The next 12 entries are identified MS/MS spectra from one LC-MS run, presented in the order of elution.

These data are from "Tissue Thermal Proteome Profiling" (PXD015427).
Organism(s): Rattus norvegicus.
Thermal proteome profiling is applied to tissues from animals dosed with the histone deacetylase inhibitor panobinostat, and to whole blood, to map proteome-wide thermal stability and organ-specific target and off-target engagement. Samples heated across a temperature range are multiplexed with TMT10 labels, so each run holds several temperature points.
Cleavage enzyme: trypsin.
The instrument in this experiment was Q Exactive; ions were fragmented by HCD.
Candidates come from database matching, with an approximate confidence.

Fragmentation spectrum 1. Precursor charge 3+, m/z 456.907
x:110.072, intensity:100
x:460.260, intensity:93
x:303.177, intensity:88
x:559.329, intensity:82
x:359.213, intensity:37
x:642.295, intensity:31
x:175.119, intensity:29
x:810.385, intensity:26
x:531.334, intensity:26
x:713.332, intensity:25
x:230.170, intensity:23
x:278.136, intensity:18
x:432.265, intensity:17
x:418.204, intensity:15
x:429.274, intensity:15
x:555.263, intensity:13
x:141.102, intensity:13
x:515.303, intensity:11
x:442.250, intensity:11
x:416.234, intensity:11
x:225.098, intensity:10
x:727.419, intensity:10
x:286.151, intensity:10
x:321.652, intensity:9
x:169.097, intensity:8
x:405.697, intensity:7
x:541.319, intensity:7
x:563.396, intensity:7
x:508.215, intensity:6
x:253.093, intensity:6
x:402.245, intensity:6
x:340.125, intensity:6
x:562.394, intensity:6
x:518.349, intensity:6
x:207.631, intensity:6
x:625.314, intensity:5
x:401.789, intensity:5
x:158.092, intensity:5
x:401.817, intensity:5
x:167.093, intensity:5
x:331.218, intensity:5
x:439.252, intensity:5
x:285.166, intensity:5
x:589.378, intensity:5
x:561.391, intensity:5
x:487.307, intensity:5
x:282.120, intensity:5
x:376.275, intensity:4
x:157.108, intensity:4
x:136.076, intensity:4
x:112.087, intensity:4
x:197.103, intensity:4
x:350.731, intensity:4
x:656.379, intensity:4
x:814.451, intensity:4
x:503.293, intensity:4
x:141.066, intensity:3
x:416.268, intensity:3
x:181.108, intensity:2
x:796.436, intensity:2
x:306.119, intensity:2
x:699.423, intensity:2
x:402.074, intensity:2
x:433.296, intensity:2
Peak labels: y1 (175.119); y2 (303.177); y3 (418.204); y4 (555.263); y4++ (278.136); y5 (642.295); y5++ (321.652); y6 (713.332); y7 (810.385); y7++ (405.697); b1 (359.213); b2 (460.260); b3 (559.329); b4 (656.379); b5 (727.419); b6 (814.451); y1-H2O (157.108); y1-NH3 (158.092); y2-H2O (285.166); y2-NH3 (286.151); b2-H2O (442.250); b3-H2O (541.319); b6-H2O (796.436); a1 (331.218); a2 (432.265); a3 (531.334); a5 (699.423); int(PA-CO) (141.102); int(PA) (169.097); int(SH-CO) (197.103); int(SH) (225.098); int(HD) (253.093); int(SHD) (340.125); int(PASHD) (508.215); H immonium (110.072); R-NH3 immonium (112.087); whole tag (230.170)
Top hit: [TMT6plex]-ETVPASHDQR (confident, 99%)
Explained intensity: 84%; Bonds covered: 9 of 9; Measured neutral mass: 1367.699 Da; Residues the ladder does not order: none

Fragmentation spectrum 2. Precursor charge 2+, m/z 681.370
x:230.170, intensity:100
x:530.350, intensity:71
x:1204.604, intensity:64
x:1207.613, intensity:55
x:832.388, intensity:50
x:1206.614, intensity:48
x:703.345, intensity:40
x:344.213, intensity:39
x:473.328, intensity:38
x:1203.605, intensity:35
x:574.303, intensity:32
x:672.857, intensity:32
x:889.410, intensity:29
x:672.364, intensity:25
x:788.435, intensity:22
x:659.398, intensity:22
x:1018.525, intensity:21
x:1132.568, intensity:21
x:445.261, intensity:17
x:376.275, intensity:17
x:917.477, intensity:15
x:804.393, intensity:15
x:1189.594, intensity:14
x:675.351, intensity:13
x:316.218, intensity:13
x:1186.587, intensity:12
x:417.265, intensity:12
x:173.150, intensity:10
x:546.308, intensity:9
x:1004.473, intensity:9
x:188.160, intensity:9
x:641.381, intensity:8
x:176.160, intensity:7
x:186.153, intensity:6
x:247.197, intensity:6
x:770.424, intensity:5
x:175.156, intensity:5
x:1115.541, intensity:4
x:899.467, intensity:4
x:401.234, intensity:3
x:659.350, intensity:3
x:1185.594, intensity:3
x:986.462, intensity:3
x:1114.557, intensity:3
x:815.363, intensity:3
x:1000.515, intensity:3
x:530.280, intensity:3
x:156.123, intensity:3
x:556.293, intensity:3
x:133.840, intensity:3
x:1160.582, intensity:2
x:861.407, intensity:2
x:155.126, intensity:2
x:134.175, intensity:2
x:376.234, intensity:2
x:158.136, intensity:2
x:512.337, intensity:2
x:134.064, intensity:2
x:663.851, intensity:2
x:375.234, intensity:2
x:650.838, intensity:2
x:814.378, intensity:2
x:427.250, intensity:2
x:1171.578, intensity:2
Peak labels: y1 (376.275); y2 (473.328); y3 (530.350); y4 (659.398); y5 (788.435); y6 (917.477); y7 (1018.525); b1 (344.213); b2 (445.261); b3 (574.303); b4 (703.345); b5 (832.388); b6 (889.410); b7 (986.462); y3-H2O (512.337); y4-H2O (641.381); y5-H2O (770.424); y6-H2O (899.467); y7-H2O (1000.515); b2-H2O (427.250); b3-H2O (556.293); b5-H2O (814.378); b5-NH3 (815.363); a1 (316.218); a2 (417.265); a3 (546.308); a4 (675.351); a5 (804.393); parent-H2O++ (672.364); parent-NH3++ (672.857); whole tag (230.170)
Top hit: [TMT6plex]-NTEEEGPK[TMT6plex] (confident, 99%)
Explained intensity: 66%; Bonds covered: 7 of 7; Measured neutral mass: 1360.725 Da; Residues the ladder does not order: none

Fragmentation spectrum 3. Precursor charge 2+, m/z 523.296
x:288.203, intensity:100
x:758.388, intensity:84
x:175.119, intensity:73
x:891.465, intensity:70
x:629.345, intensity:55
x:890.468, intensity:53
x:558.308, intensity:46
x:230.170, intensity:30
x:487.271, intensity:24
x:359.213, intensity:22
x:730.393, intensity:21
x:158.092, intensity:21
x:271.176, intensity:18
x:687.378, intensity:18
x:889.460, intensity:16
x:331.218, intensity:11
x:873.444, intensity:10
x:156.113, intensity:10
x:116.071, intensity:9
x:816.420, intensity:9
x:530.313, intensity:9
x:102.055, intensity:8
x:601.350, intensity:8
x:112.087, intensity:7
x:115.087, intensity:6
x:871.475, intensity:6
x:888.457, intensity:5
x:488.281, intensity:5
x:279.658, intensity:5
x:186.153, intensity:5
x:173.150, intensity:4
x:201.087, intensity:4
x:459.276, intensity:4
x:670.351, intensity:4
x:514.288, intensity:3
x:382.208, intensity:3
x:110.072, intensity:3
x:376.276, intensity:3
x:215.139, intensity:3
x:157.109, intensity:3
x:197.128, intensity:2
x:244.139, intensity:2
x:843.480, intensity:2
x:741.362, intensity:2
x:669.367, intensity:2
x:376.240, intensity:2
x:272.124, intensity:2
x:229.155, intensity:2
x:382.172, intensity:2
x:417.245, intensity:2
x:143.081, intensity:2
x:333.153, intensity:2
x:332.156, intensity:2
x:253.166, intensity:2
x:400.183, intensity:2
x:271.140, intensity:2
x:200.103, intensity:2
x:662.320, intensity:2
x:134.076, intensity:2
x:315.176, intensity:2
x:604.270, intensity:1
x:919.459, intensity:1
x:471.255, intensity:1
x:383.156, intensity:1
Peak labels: y1 (175.119); y2 (288.203); y3 (417.245); y4 (488.281); y6 (687.378); b1 (359.213); b2 (487.271); b3 (558.308); b4 (629.345); b5 (758.388); b6 (871.475); y1-H2O (157.109); y1-NH3 (158.092); y2-NH3 (271.176); y4-NH3 (471.255); y6-H2O (669.367); y6-NH3 (670.351); b5-NH3 (741.362); a1 (331.218); a2 (459.276); a3 (530.313); a4 (601.350); a5 (730.393); a6 (843.480); parent-H2O++ (514.288); int(AA-CO) (115.087); int(AA) (143.081); int(QA) (200.103); int(AE) (201.087); int(QAA) (271.140); int(AAE) (272.124); int(QAAE) (400.183); E immonium (102.055); R-NH3 immonium (112.087); whole tag (230.170)
Top hit: [TMT6plex]-EQAAELR (confident, 99%)
Explained intensity: 72%; Bonds covered: 6 of 6; Measured neutral mass: 1044.577 Da; Residues the ladder does not order: none

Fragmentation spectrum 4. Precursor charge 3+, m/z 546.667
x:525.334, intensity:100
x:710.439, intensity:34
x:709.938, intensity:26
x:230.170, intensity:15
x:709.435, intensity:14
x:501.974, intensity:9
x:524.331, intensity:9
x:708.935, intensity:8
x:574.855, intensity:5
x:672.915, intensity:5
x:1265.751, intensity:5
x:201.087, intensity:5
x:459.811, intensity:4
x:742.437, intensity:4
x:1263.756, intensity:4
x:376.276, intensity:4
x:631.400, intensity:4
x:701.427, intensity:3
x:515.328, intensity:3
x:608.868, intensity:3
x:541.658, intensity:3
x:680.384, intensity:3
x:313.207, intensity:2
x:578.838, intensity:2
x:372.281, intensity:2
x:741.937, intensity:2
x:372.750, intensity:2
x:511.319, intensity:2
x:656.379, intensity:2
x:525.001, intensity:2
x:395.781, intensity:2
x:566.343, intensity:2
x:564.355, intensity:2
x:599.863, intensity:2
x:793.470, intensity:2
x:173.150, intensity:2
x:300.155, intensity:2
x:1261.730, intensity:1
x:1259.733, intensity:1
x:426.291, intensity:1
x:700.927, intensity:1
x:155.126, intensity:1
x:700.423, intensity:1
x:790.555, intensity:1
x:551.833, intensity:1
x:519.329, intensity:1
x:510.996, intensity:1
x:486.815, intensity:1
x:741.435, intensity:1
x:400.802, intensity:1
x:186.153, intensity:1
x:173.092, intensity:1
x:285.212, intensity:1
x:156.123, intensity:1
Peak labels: y1 (376.276); y3 (790.555); y3++ (395.781); y4++ (459.811); y5++ (524.331); y6++ (574.855); y7++ (631.400); y5-H2O++ (515.328); y6-NH3++ (566.343); b2-CH4SO (426.291); b4-CH4SO (656.379); parent-CH4SO+++ (525.334); whole tag (230.170)
Top hit: [TMT6plex]-M[Oxidation]LTEQGK[TMT6plex]K[TMT6plex] (fairly confident, 90%)
Explained intensity: 48%; Bonds covered: 6 of 7; Measured neutral mass: 1636.979 Da; Residues the ladder does not order: G6-K7

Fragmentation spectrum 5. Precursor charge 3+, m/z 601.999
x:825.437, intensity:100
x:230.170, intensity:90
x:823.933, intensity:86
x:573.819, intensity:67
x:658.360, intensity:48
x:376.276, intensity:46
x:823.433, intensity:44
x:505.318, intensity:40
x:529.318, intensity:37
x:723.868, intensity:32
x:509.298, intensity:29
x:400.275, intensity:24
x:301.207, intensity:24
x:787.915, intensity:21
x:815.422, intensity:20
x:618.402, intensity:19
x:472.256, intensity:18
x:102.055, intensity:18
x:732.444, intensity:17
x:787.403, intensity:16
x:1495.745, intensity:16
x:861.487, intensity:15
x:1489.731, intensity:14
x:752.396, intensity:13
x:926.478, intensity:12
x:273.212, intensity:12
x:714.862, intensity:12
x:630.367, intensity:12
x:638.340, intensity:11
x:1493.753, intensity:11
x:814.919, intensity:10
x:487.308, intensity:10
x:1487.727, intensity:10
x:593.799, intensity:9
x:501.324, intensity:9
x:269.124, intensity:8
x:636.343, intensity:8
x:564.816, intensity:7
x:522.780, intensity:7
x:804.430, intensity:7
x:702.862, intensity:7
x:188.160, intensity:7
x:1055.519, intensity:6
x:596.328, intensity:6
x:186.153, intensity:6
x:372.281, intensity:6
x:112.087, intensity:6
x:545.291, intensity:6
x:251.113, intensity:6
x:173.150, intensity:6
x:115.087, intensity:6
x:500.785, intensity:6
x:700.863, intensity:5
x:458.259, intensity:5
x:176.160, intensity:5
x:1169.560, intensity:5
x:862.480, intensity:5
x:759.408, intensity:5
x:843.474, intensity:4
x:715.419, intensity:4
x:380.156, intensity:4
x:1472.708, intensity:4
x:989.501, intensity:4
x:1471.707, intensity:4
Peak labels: y1 (376.276); y2 (505.318); y3 (618.402); y4 (732.444); y5 (861.487); y6++ (509.298); y7++ (573.819); y8++ (638.340); y9++ (702.862); y10++ (752.396); b1 (301.207); b2 (400.275); b3 (529.318); b4 (658.360); b5 (787.403); b6++ (472.256); b8++ (593.799); b10++ (714.862); y2-H2O (487.308); y4-NH3 (715.419); y5-H2O (843.474); y6-NH3++ (500.785); y7-H2O++ (564.816); b6-NH3 (926.478); b7-NH3 (1055.519); b8-NH3 (1169.560); a1 (273.212); a2 (372.281); a3 (501.324); a4 (630.367); a5 (759.408); parent-NH3+++ (596.328); E immonium (102.055); R-NH3 immonium (112.087); whole tag (230.170)
Top hit: [TMT6plex]-AVEEERENLEK[TMT6plex] (confident, 99%)
Explained intensity: 59%; Bonds covered: 10 of 10; Measured neutral mass: 1802.975 Da; Residues the ladder does not order: none

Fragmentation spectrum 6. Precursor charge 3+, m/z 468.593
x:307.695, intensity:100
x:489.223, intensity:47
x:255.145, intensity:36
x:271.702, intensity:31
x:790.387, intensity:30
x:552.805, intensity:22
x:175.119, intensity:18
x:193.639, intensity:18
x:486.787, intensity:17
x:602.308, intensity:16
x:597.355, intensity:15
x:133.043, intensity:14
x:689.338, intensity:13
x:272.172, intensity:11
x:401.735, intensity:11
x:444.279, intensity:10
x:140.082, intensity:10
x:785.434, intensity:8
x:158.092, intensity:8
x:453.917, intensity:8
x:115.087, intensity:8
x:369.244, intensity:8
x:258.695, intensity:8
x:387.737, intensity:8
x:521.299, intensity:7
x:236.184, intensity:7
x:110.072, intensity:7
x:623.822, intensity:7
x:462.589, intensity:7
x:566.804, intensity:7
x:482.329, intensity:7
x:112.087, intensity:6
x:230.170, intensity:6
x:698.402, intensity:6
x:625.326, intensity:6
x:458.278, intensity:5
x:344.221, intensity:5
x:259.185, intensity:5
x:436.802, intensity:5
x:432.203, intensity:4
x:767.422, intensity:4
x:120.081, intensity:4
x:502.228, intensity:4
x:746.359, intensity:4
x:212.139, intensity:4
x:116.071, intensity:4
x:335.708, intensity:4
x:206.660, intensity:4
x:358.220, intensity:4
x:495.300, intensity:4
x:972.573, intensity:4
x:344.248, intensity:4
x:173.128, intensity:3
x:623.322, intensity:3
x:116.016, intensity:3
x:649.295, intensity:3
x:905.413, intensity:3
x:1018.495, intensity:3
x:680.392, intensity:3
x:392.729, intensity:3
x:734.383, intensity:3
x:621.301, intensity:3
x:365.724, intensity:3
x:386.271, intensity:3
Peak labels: y1 (175.119); y2 (272.172); y3 (432.203); y4 (489.223); y5 (602.308); y6 (689.338); y7 (790.387); y8 (905.413); y9 (1018.495); b1 (386.271); b1++ (193.639); b3++ (307.695); b4++ (358.220); b5++ (401.735); b6++ (458.278); b7 (972.573); b7++ (486.787); b8++ (566.804); y1-NH3 (158.092); y2-NH3 (255.145); b2-NH3 (482.329); b3-NH3 (597.355); b4-NH3 (698.402); b5-NH3 (785.434); b5-H2O++ (392.729); parent-H2O+++ (462.589); R-NH3 immonium (112.087); C(cam) immonium (133.043); whole tag (230.170)
Top hit: [TMT6plex]-RLDTSLGC[Carbamidomethyl]PR (confident, 99%)
Explained intensity: 66%; Bonds covered: 9 of 9; Measured neutral mass: 1402.757 Da; Residues the ladder does not order: none

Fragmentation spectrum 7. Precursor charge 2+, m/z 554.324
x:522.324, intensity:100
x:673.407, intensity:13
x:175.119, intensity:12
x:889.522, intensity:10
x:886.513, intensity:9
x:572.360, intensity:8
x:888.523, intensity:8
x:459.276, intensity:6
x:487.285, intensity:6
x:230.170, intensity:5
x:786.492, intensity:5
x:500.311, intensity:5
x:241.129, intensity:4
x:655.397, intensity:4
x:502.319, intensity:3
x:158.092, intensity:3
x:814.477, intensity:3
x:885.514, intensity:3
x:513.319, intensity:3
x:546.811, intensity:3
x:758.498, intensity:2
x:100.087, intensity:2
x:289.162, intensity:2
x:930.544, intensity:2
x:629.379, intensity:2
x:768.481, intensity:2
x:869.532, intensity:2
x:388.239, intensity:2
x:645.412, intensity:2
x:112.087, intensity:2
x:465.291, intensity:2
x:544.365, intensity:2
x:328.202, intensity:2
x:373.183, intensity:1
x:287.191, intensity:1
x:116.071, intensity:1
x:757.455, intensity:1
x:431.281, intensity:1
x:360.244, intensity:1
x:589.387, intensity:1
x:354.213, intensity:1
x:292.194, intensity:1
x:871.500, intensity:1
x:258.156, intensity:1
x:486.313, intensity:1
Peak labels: y1 (175.119); b1 (287.191); b2 (388.239); b3 (459.276); b4 (572.360); b5 (673.407); b6 (786.492); y1-NH3 (158.092); y2-CH4SO (258.156); y7-CH4SO (757.455); b5-H2O (655.397); b6-H2O (768.481); b7-CH4SO (869.532); a2 (360.244); a3 (431.281); a4 (544.365); a5 (645.412); a6 (758.498); parent-CH4SO++ (522.324); R-NH3 immonium (112.087); whole tag (230.170)
Top hit: [TMT6plex]-GTALTLM[Oxidation]R (confident, 99%)
Explained intensity: 70%; Bonds covered: 7 of 7; Measured neutral mass: 1106.633 Da; Residues the ladder does not order: none

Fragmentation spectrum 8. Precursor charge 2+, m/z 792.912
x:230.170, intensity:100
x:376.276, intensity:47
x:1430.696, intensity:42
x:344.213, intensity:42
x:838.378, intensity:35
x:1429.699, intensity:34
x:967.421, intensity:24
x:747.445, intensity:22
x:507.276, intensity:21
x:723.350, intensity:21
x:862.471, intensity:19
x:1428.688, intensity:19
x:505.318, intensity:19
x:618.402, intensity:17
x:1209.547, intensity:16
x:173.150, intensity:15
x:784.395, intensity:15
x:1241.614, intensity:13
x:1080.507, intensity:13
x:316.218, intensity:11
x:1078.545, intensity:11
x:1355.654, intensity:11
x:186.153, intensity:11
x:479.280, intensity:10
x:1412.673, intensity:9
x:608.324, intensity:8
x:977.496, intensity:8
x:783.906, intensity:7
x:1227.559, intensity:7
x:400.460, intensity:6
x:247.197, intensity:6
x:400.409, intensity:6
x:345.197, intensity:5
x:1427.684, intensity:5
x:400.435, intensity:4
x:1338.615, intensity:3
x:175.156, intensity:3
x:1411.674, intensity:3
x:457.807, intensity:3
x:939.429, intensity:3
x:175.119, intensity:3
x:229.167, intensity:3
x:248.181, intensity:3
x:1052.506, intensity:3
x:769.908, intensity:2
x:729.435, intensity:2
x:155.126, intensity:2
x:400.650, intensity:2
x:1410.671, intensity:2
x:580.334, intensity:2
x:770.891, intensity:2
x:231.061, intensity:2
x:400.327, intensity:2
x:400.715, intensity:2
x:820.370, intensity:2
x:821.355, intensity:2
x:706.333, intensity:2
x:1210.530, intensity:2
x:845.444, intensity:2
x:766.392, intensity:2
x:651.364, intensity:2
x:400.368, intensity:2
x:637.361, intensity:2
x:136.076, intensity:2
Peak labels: y1 (376.276); y2 (505.318); y7 (1078.545); y8 (1241.614); b2 (344.213); b3 (507.276); b8 (1080.507); b9 (1209.547); a2 (316.218); a3 (479.280); a8 (1052.506); parent-H2O++ (783.906); parent-NH3++ (784.395); Y immonium (136.076); whole tag (230.170)
Top hit: [TMT6plex]-GGYDLESEEK[TMT6plex] (fairly confident, 85%)
Explained intensity: 46%; Bonds covered: 4 of 9; Measured neutral mass: 1583.809 Da; Residues the ladder does not order: G1-G2, D4-E8

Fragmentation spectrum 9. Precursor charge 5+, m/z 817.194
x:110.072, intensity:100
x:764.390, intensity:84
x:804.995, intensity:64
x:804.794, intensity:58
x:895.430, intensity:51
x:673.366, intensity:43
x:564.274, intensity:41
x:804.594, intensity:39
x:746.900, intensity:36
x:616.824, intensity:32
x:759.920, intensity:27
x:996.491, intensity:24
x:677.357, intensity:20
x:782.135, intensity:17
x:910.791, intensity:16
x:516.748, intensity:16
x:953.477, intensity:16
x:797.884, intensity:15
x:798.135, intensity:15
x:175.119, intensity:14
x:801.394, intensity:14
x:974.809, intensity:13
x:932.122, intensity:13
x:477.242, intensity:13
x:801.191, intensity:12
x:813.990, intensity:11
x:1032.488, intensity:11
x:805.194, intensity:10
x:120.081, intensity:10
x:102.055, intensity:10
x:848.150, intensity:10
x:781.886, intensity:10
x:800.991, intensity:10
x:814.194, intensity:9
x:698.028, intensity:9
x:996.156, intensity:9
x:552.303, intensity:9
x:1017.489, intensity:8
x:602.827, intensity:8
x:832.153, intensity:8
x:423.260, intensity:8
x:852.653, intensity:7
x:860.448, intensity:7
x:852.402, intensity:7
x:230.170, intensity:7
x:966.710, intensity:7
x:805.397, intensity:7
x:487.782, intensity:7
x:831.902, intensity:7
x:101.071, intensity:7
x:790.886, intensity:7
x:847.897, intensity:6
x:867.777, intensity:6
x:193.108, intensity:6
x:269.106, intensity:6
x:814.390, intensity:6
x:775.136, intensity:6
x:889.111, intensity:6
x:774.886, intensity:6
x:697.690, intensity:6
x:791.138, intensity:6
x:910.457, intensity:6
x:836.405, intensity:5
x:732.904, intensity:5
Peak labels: y1 (175.119); y5 (477.242); y6 (564.274); y7 (677.357); y8 (764.390); y9 (895.430); y10 (1032.488); y10++ (516.748); b3++ (423.260); b4++ (487.782); b5++ (552.303); b6++ (616.824); b7++ (673.366); b8++ (746.900); b13+++ (697.690); b21+++ (1017.489); int(HM) (269.106); Q immonium (101.071); E immonium (102.055); H immonium (110.072); F immonium (120.081); whole tag (230.170); b13+++ isotope (698.028)
Top hit: [TMT6plex]-EK[TMT6plex]EEEELFPESERPEM[Oxidation]LSEQEHMSISGSSAR (fairly confident, 90%)
Explained intensity: 50%; Bonds covered: 14 of 30; Measured neutral mass: 4080.934 Da; Residues the ladder does not order: E1-E3, P9-R13, P14-E21, G27-A30

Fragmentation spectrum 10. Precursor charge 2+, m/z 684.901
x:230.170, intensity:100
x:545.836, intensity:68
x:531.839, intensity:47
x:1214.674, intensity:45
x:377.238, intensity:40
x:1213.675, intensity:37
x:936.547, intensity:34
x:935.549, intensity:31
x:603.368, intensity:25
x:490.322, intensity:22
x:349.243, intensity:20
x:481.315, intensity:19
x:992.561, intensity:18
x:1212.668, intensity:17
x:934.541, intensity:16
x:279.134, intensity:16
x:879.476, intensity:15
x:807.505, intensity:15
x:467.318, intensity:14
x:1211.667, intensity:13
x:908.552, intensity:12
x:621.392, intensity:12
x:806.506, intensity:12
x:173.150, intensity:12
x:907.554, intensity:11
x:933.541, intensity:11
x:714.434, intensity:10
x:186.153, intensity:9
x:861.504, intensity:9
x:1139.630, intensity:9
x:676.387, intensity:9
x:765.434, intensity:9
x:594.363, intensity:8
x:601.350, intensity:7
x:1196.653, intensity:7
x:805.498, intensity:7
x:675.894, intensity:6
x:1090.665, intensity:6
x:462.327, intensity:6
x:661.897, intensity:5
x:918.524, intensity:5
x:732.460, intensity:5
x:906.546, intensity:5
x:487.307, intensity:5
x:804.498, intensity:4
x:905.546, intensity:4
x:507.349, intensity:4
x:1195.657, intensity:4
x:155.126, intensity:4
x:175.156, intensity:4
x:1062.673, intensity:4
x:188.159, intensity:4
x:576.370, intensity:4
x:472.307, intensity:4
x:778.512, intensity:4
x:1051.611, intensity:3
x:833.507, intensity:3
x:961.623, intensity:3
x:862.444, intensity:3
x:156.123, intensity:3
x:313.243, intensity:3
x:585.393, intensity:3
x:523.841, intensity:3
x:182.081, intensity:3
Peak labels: y1 (182.081); y2 (279.134); y4 (765.434); y5 (879.476); y6 (992.561); b1 (377.238); b2 (490.322); b4 (961.623); b4++ (481.315); b5 (1090.665); b5++ (545.836); b6++ (594.363); y5-NH3 (862.444); b2-H2O (472.307); a1 (349.243); a2 (462.327); a3 (576.370); a5 (1062.673); parent-H2O++ (675.894); parent-NH3++ (676.387); int(LNK[TMT6plex]) (585.393); int(NK[TMT6plex]E) (601.350); int(LNK[TMT6plex]E) (714.434); whole tag (230.170)
Top hit: [TMT6plex]-FLNK[TMT6plex]EPY (fairly confident, 95%)
Explained intensity: 46%; Bonds covered: 6 of 6; Measured neutral mass: 1367.787 Da; Residues the ladder does not order: none

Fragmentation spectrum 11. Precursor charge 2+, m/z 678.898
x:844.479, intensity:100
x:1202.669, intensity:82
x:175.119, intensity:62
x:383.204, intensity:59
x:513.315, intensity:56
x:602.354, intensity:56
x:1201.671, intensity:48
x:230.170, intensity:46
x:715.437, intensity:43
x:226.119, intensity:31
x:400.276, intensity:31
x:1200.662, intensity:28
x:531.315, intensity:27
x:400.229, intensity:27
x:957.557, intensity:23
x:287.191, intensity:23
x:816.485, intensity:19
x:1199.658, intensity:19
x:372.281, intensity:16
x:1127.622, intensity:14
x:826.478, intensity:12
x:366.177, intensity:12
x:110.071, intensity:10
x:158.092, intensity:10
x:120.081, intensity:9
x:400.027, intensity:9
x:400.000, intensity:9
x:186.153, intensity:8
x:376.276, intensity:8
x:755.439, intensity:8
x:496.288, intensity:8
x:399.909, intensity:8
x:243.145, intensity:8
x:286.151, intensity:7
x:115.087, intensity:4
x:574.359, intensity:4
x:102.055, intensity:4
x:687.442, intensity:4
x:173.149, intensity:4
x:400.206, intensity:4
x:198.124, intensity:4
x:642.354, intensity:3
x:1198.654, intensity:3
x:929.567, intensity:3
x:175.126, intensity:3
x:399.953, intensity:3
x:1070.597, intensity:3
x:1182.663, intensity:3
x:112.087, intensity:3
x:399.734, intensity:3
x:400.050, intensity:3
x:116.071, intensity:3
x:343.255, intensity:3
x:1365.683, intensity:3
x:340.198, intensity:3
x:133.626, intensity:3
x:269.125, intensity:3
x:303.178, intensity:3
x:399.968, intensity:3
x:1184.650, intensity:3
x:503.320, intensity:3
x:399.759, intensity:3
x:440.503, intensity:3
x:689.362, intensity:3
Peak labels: y1 (175.119); y2 (303.178); y3 (400.229); y4 (513.315); y5 (642.354); y6 (755.439); y7 (826.478); y9 (1070.597); b1 (287.191); b2 (400.276); b3 (531.315); b4 (602.354); b5 (715.437); b6 (844.479); b7 (957.557); b9 (1182.663); y1-NH3 (158.092); y2-NH3 (286.151); y3-NH3 (383.204); y4-NH3 (496.288); a2 (372.281); a3 (503.320); a4 (574.359); a5 (687.442); a6 (816.485); a7 (929.567); int(PQ-CO) (198.124); int(PQ) (226.119); E immonium (102.055); R-NH3 immonium (112.087); whole tag (230.170)
Top hit: [TMT6plex]-GLMALELPQR (confident, 99%)
Explained intensity: 68%; Bonds covered: 9 of 9; Measured neutral mass: 1355.781 Da; Residues the ladder does not order: none

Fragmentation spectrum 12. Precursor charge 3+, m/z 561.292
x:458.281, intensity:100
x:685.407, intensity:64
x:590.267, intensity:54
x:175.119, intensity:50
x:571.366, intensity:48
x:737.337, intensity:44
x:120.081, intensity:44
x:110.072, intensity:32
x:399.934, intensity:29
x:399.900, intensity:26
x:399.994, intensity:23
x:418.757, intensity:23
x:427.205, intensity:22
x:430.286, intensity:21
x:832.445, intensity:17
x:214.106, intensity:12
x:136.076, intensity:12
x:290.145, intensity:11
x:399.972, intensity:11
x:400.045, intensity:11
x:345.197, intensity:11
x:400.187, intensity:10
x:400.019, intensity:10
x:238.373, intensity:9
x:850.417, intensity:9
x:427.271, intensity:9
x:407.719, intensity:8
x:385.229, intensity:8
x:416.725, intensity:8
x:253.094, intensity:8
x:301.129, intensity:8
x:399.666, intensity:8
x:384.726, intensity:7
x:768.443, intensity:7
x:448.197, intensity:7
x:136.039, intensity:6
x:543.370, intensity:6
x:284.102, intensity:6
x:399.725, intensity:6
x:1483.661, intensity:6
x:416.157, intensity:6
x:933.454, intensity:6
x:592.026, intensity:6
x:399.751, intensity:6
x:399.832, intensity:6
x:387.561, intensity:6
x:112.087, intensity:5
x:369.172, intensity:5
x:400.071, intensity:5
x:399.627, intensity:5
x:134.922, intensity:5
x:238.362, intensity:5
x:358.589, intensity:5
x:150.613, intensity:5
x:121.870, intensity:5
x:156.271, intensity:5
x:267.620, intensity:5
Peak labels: y1 (175.119); y2 (290.145); y3 (427.205); y3++ (214.106); y4 (590.267); y5 (737.337); y5++ (369.172); y6 (850.417); b1 (345.197); b2 (458.281); b3 (571.366); b4 (685.407); b5 (832.445); y7-CH4SO (933.454); b5-CH4SO (768.443); a2 (430.286); a3 (543.370); int(HD) (253.094); int(YH) (301.129); int(YHD) (416.157); int(FYH) (448.197); H immonium (110.072); R-NH3 immonium (112.087); F immonium (120.081); Y immonium (136.076)
Top hit: [TMT6plex]-DIINM[Oxidation]LFYHDR (confident, 99%)
Explained intensity: 68%; Bonds covered: 10 of 10; Measured neutral mass: 1680.854 Da; Residues the ladder does not order: none